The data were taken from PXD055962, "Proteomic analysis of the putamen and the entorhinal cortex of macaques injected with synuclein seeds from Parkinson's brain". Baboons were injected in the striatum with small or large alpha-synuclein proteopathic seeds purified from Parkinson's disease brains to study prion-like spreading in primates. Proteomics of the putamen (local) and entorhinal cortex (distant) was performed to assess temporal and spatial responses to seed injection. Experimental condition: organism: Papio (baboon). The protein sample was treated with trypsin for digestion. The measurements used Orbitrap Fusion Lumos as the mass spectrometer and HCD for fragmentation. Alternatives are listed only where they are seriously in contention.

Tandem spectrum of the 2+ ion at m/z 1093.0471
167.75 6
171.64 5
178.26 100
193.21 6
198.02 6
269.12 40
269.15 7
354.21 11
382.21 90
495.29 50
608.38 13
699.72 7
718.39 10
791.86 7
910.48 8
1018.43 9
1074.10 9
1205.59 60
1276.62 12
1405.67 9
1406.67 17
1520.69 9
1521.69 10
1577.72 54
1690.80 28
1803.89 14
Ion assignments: 269.12 = b3; 354.21 = a4; 382.21 = b4; 495.29 = b5; 608.38 = b6; 1205.59 = y11; 1276.62 = y12; 1405.67 = y13; 1520.69 = y14; 1521.69 = y14 13C; 1577.72 = y15; 1690.80 = y16; 1803.89 = y17
Shortlist:
1. [Carbamidomethyl]-PGGLLLGDEAPNFEANTTVGR (prob. 40%)
Precursor neutral mass: 2184.080 Da